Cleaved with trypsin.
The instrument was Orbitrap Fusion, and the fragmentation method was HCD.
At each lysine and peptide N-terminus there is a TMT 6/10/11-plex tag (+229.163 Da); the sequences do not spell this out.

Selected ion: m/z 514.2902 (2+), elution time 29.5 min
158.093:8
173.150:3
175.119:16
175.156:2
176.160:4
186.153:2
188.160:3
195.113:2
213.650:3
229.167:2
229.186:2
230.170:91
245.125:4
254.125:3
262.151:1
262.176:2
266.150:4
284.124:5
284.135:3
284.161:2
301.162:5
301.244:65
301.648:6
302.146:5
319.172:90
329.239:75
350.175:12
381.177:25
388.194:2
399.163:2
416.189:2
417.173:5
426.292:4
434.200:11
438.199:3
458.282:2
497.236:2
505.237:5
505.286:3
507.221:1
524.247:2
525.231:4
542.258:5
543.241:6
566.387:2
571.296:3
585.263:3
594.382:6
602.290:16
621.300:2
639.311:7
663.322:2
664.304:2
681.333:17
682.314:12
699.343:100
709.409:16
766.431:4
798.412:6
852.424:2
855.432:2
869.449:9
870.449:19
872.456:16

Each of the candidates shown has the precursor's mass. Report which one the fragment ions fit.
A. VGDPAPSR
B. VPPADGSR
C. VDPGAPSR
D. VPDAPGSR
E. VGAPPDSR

Candidate B. The number of matched b and y ions is 6 for A, 14 for B, 6 for C, 11 for D and 6 for E.

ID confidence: 0.99
Explained peaks: 175.12 (y1+), 262.15 (y2+), 319.17 (y3+), 434.20 (y4+), 505.24 (y5+), 602.29 (y6+), 301.65 (y6++), 699.34 (y7+), 350.18 (y7++), 329.24 (b1+), 426.29 (b2+), 594.38 (b4+), 709.41 (b5+), 766.43 (b6+), 158.09 (y1-NH3+), 245.13 (y2-NH3+), 301.16 (y3-H2O+), 302.15 (y3-NH3+), 416.19 (y4-H2O+), 417.17 (y4-NH3+), 585.26 (y6-NH3+), 681.33 (y7-H2O+), 682.31 (y7-NH3+), 301.24 (a1+), 566.39 (a4+), 505.29 (prec-H2O++), 195.11 (internal-PP), 266.15 (internal-PPA), 284.12 (internal-PAD), 381.18 (internal-PPAD), 438.20 (internal-PPADG), 525.23 (internal-PPADGS), 230.17 (intact tag)